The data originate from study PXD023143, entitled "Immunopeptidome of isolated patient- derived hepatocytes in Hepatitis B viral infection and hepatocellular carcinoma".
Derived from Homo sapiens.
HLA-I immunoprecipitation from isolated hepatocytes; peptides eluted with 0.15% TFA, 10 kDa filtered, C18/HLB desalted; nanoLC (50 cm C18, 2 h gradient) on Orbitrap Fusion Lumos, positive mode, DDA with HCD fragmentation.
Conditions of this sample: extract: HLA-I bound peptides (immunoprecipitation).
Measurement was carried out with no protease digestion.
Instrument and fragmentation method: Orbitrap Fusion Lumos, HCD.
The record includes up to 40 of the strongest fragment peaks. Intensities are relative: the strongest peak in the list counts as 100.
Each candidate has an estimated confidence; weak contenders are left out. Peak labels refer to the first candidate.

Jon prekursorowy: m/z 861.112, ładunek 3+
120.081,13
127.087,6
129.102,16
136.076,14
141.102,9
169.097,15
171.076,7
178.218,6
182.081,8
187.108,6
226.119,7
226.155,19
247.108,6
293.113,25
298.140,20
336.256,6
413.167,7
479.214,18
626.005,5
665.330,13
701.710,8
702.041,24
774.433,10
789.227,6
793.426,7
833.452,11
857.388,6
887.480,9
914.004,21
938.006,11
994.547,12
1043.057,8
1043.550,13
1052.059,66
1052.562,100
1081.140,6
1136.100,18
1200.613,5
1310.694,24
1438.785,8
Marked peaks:
ion	m/z
y(1)+	182.081
y(4)+	479.214
b(5)+	665.330
b(6)+	793.426
b(13)++	774.433
b(15)++	887.480
b(16)++	938.006
b(17)++	994.547
b(18)++	1052.059
b(20)++	1136.100
y(2)-H2O+	293.113
b(18)-H2O++	1043.057
b(18)-NH3++	1043.550
internal-PA-CO	141.102
internal-PA	169.097
internal-PK	226.155
internal-PAE	298.140
internal-DPAE	413.167
immonium F	120.081
immonium Y	136.076
b(18)++ isotope	1052.562
Match: [+42.0106]-SFPKYKPSSLRTLPETLDPAEY, probability 90%
Modifications: acetylation on the N-terminus
Elemental formula: C119H181N27O37
Intensity explained: 69%
Backbone bonds with an ion: 9 of 21
Protein match: NADH dehydrogenase [ubiquinone] 1 beta subcomplex subunit 4 (NDUFB4, O95168)
Position in protein: 2-23
Species: Homo sapiens
Neutral mass: 2580.314 Da